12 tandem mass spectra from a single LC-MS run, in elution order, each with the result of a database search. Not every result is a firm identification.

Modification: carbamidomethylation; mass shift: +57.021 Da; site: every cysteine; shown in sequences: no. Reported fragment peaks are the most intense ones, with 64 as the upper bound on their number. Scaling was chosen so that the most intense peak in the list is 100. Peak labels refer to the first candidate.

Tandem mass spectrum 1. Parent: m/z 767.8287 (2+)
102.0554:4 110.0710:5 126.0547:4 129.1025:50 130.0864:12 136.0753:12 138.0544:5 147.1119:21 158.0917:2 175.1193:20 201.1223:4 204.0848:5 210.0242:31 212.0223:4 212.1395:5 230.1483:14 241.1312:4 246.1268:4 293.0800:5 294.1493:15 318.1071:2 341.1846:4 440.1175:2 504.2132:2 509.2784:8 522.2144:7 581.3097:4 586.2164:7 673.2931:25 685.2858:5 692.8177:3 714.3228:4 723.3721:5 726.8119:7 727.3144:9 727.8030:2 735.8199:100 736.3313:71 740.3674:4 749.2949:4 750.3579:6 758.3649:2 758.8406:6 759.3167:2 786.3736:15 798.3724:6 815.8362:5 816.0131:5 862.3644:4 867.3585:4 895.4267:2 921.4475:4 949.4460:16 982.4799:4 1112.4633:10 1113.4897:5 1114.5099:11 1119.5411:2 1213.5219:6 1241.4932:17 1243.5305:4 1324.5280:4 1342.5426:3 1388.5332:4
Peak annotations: 147.1119 (y1), 294.1493 (y2), 586.2164 (y4), 749.2949 (y5), 862.3644 (y6), 673.2931 (b6), 786.3736 (b7), 949.4460 (b8), 1112.4633 (b9), 1241.4932 (b10), 1388.5332 (b11), 129.1025 (y1-H2O), 130.0864 (y1-NH3), 230.1483 (y2-CH4SO), 685.2858 (y5-CH4SO), 798.3724 (y6-CH4SO), 241.1312 (b2-NH3), 759.3167 (precursor-NH3++), 440.1175 (int M[Dioxidation]EM[Oxidation]), 102.0554 (Imm-E), 136.0753 (Imm-Y)
Assignment: TREGNDLYM[Dioxidation]EM[Oxidation]K (90%)
Source protein: ATP synthase subunit beta, chloroplastic (atpB, P19366)

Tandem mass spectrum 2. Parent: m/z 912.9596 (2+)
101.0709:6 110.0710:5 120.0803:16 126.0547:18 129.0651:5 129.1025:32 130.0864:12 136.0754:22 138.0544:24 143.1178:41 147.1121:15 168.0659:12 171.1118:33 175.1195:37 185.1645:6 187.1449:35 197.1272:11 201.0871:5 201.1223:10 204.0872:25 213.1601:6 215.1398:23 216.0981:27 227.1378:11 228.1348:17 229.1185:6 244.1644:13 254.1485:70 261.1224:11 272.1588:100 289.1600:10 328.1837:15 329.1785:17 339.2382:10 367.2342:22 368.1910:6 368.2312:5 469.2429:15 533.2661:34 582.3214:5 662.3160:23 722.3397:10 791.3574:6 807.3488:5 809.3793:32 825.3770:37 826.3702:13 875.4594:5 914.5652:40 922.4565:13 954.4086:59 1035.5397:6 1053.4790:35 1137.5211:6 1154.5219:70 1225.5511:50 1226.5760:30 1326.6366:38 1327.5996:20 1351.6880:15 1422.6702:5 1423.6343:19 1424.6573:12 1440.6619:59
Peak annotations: 175.1195 (y1), 289.1600 (y2), 533.2661 (y4), 662.3160 (y5), 825.3770 (y6), 954.4086 (y7), 1053.4790 (y8), 1154.5219 (y9), 1225.5511 (y10), 1326.6366 (y11), 1440.6619 (y12), 171.1118 (b2), 272.1588 (b3), 807.3488 (y6-H2O), 1137.5211 (y9-NH3), 1422.6702 (y12-H2O), 1423.6343 (y12-NH3), 254.1485 (b3-H2O), 367.2342 (b4-H2O), 582.3214 (b6-H2O), 143.1178 (a2), 244.1644 (a3), 187.1449 (int IT-CO), 197.1272 (int IT-H2O), 201.1223 (int TV), 215.1398 (int IT), 216.0981 (int NT), 228.1348 (int IN), 229.1185 (int VE), 329.1785 (int TIN), 136.0754 (Imm-Y)
Assignment: GITINTATVEYETE[Methyl]NR (85%) / none of these (15%)

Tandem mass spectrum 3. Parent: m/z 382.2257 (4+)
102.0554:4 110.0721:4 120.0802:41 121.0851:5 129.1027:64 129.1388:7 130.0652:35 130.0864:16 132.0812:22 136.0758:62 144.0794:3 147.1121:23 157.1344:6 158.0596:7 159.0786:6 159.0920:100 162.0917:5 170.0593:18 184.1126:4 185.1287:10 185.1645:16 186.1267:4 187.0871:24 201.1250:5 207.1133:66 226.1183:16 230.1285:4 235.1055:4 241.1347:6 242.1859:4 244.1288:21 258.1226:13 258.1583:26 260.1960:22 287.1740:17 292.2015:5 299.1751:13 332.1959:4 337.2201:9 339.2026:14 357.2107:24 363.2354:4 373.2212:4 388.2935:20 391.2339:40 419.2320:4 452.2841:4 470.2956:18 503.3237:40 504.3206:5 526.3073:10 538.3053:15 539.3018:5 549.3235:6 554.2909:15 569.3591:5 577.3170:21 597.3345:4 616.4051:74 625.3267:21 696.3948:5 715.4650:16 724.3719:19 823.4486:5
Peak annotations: 147.1121 (y1), 260.1960 (y2), 388.2935 (y3), 503.3237 (y4), 616.4051 (y5), 715.4650 (y6), 235.1055 (b2), 391.2339 (b3), 554.2909 (b4), 625.3267 (b5), 129.1027 (y1-H2O), 130.0864 (y1-NH3), 242.1859 (y2-H2O), 373.2212 (b3-H2O), 207.1133 (a2), 363.2354 (a3), 597.3345 (a5), 230.1285 (int AW-CO), 244.1288 (int DK), 258.1226 (int AW), 357.2107 (int LDK), 470.2956 (int LDKL), 120.0802 (Imm-F), 136.0758 (Imm-Y), 159.0920 (Imm-W), 121.0851 (Imm-F 13C)
Assignment: SFK[Dimethyl]YAWVLDKLK (90%)

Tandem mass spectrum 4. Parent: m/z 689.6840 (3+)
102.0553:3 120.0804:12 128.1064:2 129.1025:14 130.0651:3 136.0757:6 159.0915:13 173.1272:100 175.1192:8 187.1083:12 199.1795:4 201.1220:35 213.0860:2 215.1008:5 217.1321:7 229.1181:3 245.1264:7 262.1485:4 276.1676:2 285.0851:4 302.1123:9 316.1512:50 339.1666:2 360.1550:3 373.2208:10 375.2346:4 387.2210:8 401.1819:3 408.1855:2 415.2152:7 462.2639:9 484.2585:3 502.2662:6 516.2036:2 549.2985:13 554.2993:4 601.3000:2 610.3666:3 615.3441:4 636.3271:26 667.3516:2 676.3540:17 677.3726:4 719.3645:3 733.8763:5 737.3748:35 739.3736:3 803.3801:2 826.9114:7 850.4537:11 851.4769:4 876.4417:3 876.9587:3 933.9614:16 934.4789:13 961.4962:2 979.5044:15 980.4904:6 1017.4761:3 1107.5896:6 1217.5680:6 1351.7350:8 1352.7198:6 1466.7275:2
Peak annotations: 175.1192 (y1), 262.1485 (y2), 375.2346 (y3), 462.2639 (y4), 549.2985 (y5), 636.3271 (y6), 737.3748 (y7), 850.4537 (y8), 979.5044 (y9), 1107.5896 (y10), 554.2993 (y10++), 1351.7350 (y12), 676.3540 (y12++), 1466.7275 (y13), 733.8763 (y13++), 826.9114 (y14++), 876.4417 (y15++), 933.9614 (y16++), 201.1220 (b2), 316.1512 (b3), 415.2152 (b4), 601.3000 (b5), 1217.5680 (b10), 803.3801 (b14++), 245.1264 (y2-NH3), 719.3645 (y7-H2O), 961.4962 (y9-H2O), 667.3516 (y12-H2O++), 173.1272 (a2), 387.2210 (a4), 187.1083 (int DV-CO), 213.0860 (int DP), 215.1008 (int DV), 229.1181 (int LD), 276.1676 (int FK), 302.1123 (int WD), 360.1550 (int DPF), 373.2208 (int PFK), 401.1819 (int DVW), 502.2662 (int PFKE), 516.2036 (int DVWD), 615.3441 (int PFKEL), 102.0553 (Imm-E), 120.0804 (Imm-F), 159.0915 (Imm-W)
Assignment: SLDVWDPFKELTSSSLSR (99%)
Source protein: 17.6 kDa class I heat shock protein 2 (HSP17.6B, Q9ZW31) | Cleavage: one end was not made by the enzyme

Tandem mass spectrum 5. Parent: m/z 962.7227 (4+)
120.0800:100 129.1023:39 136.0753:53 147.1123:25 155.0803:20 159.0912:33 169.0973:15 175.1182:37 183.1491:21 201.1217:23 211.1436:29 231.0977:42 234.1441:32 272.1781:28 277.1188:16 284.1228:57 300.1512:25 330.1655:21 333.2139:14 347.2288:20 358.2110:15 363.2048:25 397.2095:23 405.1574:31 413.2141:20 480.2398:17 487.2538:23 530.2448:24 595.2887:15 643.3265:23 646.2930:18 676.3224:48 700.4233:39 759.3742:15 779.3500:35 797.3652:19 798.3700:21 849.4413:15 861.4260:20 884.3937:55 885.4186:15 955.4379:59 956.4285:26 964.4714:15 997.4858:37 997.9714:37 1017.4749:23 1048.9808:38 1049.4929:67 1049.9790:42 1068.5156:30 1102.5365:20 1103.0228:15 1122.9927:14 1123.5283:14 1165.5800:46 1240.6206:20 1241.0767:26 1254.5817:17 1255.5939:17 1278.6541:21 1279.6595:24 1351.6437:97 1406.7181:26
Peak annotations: 175.1182 (y1), 595.2887 (y4), 797.3652 (y5), 884.3937 (y6), 955.4379 (y7), 1068.5156 (y8), 1254.5817 (y10), 1351.6437 (y11), 676.3224 (y11++), 1240.6206 (y33+++), 779.3500 (y5-H2O), 480.2398 (b5-NH3), 997.4858 (b19-NH3++), 1102.5365 (b21-NH3++), 284.1228 (int EPG), 300.1512 (int GEL), 358.2110 (int PLF), 487.2538 (int PLFE), 120.0800 (Imm-F), 136.0753 (Imm-Y), 159.0912 (Imm-W), 1255.5939 (y10 13C)
Assignment: QPIGTSAQSDKDYKEPPPAPLFEPGELASW[Oxidation]SFWR (35%) / QPIGTSAQSDKDYKEPPPAPLFEPGELASWSFW[Oxidation]R (5%) / none of these (60%)

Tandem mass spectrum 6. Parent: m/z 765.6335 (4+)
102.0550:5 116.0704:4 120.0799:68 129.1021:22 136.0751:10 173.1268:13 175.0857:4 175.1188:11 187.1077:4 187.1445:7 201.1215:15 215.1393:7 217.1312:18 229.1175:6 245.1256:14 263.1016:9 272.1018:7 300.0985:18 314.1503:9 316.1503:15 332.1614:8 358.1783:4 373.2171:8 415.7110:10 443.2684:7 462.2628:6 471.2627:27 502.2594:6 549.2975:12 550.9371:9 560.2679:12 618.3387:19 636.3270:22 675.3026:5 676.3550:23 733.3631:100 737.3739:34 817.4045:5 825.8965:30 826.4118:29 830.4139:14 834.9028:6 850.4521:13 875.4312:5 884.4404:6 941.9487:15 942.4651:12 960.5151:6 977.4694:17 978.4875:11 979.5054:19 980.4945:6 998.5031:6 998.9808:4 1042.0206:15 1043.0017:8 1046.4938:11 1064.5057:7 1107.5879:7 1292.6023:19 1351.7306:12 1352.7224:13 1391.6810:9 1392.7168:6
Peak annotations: 175.1188 (y1), 462.2628 (y4), 549.2975 (y5), 636.3270 (y6), 737.3739 (y7), 850.4521 (y8), 979.5054 (y9), 1107.5879 (y10), 1351.7306 (y12), 676.3550 (y12++), 834.9028 (y14++), 884.4404 (y15++), 941.9487 (y16++), 998.5031 (y17++), 1042.0206 (y18++), 358.1783 (b3), 471.2627 (b4), 618.3387 (b5), 733.3631 (b6), 830.4139 (b7), 415.7110 (b7++), 977.4694 (b8), 1064.5057 (b9), 1292.6023 (b11), 1391.6810 (b12), 245.1256 (y2-NH3), 825.8965 (y14-H2O++), 826.4118 (y14-NH3++), 875.4312 (y15-H2O++), 1046.4938 (b9-H2O), 443.2684 (a4), 173.1268 (int SL-CO), 201.1215 (int SL), 229.1175 (int LD), 263.1016 (int FD), 316.1503 (int SLD), 373.2171 (int PFK), 502.2594 (int PFKE), 560.2679 (int PFSLD), 102.0550 (Imm-E), 120.0799 (Imm-F), 1352.7224 (y12 13C)
Assignment: RSNIFDPFSLDVW[Oxidation]DPFKELTSSSLSR (75%) / none of these (25%)

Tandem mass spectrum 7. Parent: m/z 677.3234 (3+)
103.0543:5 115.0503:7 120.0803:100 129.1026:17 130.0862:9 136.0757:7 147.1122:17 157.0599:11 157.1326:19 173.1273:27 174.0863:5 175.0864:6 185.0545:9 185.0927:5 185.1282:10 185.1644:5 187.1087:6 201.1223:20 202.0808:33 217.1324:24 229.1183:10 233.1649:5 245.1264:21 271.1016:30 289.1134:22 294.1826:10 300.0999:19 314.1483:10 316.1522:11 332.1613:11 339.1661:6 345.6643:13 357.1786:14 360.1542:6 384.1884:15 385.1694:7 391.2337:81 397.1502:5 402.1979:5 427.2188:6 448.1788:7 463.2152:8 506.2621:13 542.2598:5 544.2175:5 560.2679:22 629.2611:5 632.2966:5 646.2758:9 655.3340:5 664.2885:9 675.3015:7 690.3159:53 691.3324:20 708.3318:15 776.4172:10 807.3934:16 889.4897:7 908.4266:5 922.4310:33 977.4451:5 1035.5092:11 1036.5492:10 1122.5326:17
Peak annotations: 147.1122 (y1), 294.1826 (y2), 391.2337 (y3), 506.2621 (y4), 708.3318 (y5), 807.3934 (y6), 922.4310 (y7), 1035.5092 (y8), 1122.5326 (y9), 202.0808 (b2), 289.1134 (b3), 402.1979 (b4), 664.2885 (b6), 908.4266 (b8), 129.1026 (y1-H2O), 130.0862 (y1-NH3), 690.3159 (y5-H2O), 345.6643 (y5-H2O++), 185.0545 (b2-NH3), 271.1016 (b3-H2O), 384.1884 (b4-H2O), 385.1694 (b4-NH3), 646.2758 (b6-H2O), 977.4451 (b9-H2O), 174.0863 (a2), 173.1273 (int SI-CO), 201.1223 (int SI), 217.1324 (int PF-CO), 229.1183 (int LD), 245.1264 (int PF), 314.1483 (int PFS-H2O), 332.1613 (int PFS), 360.1542 (int FDP), 463.2152 (int SIFD), 560.2679 (int PFSLD), 120.0803 (Imm-F)
Assignment: SNSIFDPFSLDVW[Oxidation]DPFK (90%)
Source protein: 17.8 kDa class I heat shock protein (HSP17.8, Q9LNW0)

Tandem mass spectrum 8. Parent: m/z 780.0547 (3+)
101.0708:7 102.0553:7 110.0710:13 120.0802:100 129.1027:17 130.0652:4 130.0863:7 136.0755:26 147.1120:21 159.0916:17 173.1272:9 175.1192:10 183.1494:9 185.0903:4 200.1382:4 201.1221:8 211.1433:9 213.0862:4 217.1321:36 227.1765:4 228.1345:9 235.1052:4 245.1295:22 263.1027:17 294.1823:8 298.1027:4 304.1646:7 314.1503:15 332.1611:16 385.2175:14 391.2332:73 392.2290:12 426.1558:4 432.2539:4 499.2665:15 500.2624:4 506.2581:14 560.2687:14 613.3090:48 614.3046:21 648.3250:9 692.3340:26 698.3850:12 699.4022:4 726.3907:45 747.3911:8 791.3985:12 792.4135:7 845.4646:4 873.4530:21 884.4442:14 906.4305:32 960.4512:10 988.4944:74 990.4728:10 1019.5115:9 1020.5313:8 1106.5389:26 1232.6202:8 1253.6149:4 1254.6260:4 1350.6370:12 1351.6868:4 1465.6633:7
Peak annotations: 147.1120 (y1), 294.1823 (y2), 391.2332 (y3), 506.2581 (y4), 692.3340 (y5), 791.3985 (y6), 906.4305 (y7), 1019.5115 (y8), 1106.5389 (y9), 1253.6149 (y10), 385.2175 (b3), 499.2665 (b4), 613.3090 (b5), 726.3907 (b6), 873.4530 (b7), 988.4944 (b8), 1232.6202 (b10), 129.1027 (y1-H2O), 130.0863 (y1-NH3), 845.4646 (a7), 173.1272 (int SL-CO), 185.0903 (int DP-CO), 200.1382 (int NI-CO), 201.1221 (int SL), 213.0862 (int DP), 217.1321 (int PF-CO), 228.1345 (int NI), 235.1052 (int FS), 245.1295 (int PF), 263.1027 (int FD), 314.1503 (int PFS-H2O), 332.1611 (int PFS), 560.2687 (int PFSLD), 120.0802 (Imm-F), 159.0916 (Imm-W), 1254.6260 (y10 13C)
Assignment: RIN[Deamidated]NNIFDPFSLDVWDPFK (85%) / RINN[Deamidated]NIFDPFSLDVWDPFK (10%)

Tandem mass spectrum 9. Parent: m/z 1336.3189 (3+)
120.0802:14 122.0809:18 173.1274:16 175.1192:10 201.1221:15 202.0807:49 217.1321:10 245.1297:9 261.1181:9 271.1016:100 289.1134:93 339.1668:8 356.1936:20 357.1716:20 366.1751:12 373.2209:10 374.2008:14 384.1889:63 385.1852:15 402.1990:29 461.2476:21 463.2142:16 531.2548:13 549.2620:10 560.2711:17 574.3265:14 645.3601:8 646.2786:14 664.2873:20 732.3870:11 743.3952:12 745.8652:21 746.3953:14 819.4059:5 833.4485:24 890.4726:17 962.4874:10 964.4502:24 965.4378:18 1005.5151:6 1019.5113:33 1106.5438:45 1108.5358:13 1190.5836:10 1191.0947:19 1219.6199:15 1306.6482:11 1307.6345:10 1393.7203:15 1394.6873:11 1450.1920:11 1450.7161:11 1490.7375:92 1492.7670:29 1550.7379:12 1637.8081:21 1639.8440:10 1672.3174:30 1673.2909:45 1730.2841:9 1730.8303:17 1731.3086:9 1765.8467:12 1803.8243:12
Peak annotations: 175.1192 (y1), 461.2476 (y4), 574.3265 (y5), 645.3601 (y6), 732.3870 (y7), 833.4485 (y8), 962.4874 (y9), 1019.5113 (y10), 1106.5438 (y11), 1219.6199 (y12), 1306.6482 (y13), 1490.7375 (y15), 745.8652 (y15++), 1637.8081 (y16), 819.4059 (y16++), 1765.8467 (y17), 1450.1920 (y26++), 1672.3174 (y30++), 202.0807 (b2), 289.1134 (b3), 402.1990 (b4), 549.2620 (b5), 664.2873 (b6), 1108.5358 (b10), 1307.6345 (b22++), 1394.6873 (b24++), 271.1016 (b3-H2O), 384.1889 (b4-H2O), 531.2548 (b5-H2O), 646.2786 (b6-H2O), 1673.2909 (b30-NH3++), 261.1181 (a3), 374.2008 (a4), 173.1274 (int SI-CO), 201.1221 (int SI), 217.1321 (int PF-CO), 245.1297 (int PF), 373.2209 (int PFK), 463.2142 (int SIFD), 560.2711 (int PFSLD), 120.0802 (Imm-F)
Assignment: SNSIFDPFSLDVW[Trp->Kynurenin]DPFKELQFPSSLSGETSAITNAR (75%) / none of these (25%)

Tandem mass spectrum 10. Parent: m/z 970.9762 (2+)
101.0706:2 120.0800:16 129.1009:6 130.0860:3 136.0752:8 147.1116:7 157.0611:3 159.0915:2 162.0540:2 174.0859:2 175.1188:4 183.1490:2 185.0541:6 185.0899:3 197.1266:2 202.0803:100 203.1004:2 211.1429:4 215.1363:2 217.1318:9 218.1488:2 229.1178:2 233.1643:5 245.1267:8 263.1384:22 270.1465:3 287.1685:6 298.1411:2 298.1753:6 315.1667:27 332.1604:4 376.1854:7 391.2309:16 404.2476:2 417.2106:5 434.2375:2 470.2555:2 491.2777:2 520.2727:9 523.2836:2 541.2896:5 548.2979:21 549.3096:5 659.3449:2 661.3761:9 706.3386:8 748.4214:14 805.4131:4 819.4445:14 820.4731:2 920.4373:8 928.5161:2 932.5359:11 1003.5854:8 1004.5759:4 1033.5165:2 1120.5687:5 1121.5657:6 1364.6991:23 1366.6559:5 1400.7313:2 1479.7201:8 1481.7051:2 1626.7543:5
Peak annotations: nothing assigned
Assignment: unknown

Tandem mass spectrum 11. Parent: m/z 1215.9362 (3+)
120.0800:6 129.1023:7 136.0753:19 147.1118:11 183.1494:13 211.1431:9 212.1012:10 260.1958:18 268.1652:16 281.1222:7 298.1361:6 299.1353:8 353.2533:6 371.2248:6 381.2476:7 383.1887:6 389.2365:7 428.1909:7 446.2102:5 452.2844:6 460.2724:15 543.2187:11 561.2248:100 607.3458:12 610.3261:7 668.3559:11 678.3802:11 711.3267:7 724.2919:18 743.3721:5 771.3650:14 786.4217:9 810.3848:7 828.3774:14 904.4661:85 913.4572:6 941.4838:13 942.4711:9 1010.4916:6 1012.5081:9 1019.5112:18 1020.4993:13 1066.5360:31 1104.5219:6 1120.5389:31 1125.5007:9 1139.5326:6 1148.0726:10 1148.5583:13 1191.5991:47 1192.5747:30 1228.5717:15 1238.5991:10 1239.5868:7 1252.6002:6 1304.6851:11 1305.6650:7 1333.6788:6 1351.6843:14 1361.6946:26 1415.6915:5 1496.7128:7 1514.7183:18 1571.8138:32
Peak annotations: 147.1118 (y1), 260.1958 (y2), 389.2365 (y3), 460.2724 (y4), 607.3458 (y5), 678.3802 (y6), 904.4661 (y8), 1019.5112 (y9), 1120.5389 (y10), 1191.5991 (y11), 1304.6851 (y12), 1361.6946 (y13), 1571.8138 (y15), 786.4217 (y15++), 1066.5360 (y21++), 1148.0726 (y22++), 610.3261 (b7), 810.3848 (b9), 1010.4916 (b11), 1125.5007 (b12), 1238.5991 (b13), 1351.6843 (b14), 1514.7183 (b15), 129.1023 (y1-H2O), 371.2248 (y3-H2O), 1139.5326 (y22-NH3++), 1333.6788 (b14-H2O), 1496.7128 (b15-H2O), 183.1494 (int PL-CO), 211.1431 (int PL), 212.1012 (int PGG), 268.1652 (int GPL), 299.1353 (int PGGS), 381.2476 (int PLGL), 452.2844 (int PLGLA), 120.0800 (Imm-F), 136.0753 (Imm-Y)
Assignment: VAGDGPLGE[Methyl]AEDLLYPGGSFDPLGLATDPEAFAELK (65%) / VAGDGPLGEAE[Methyl]DLLYPGGSFDPLGLATDPEAFAELK (15%) / none of these (20%)

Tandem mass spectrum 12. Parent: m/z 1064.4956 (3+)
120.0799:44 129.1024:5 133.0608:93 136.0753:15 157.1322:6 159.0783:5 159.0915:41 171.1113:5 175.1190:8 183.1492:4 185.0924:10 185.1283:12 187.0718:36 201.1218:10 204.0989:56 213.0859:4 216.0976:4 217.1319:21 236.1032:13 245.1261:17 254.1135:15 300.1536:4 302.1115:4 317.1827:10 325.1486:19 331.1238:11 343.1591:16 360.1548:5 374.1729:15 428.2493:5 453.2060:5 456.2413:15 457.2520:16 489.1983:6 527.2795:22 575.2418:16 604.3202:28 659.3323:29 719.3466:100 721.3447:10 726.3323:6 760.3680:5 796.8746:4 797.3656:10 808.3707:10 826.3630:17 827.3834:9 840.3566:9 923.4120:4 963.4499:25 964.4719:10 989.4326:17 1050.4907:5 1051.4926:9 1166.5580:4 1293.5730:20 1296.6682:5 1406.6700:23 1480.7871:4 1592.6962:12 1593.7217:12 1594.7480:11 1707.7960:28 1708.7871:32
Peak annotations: 133.0608 (y1), 204.0989 (y2), 317.1827 (y3), 659.3323 (y7), 457.2520 (b4), 604.3202 (b5), 719.3466 (b6), 963.4499 (b8), 1050.4907 (b9), 1293.5730 (b11), 1406.6700 (b12), 796.8746 (b13++), 1707.7960 (b14), 187.0718 (y2-NH3), 300.1536 (y3-NH3), 157.1322 (int AL-CO), 159.0783 (int SA), 185.0924 (int PS), 185.1283 (int AL), 213.0859 (int DP), 216.0976 (int SQ), 217.1319 (int PF-CO), 245.1261 (int PF), 302.1115 (int WD), 331.1238 (int SQD), 343.1591 (int PSSA), 360.1548 (int FDP), 374.1729 (int PFE), 489.1983 (int DPFE), 527.2795 (int PSSALA), 575.2418 (int PFSQD), 120.0799 (Imm-F), 159.0915 (Imm-W), 1708.7871 (b14 13C)
Assignment: RSNVFDPFSQDLWDPFEGFFTPSSALAN (90%)
Source protein: 18.1 kDa class I heat shock protein (HSP18.1, P19037) | Cleavage: one end was not made by the enzyme

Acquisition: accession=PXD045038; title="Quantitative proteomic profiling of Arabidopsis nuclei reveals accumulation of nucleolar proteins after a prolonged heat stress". The material is from Arabidopsis thaliana. Sample details: strain: Col-0; material: seedling nuclei; time: 15-day-old seedlings; medium: MS medium with 1% sucrose; extract: nuclear protein extract. The peptides come from proteins digested with trypsin. Data were collected on Q Exactive Plus.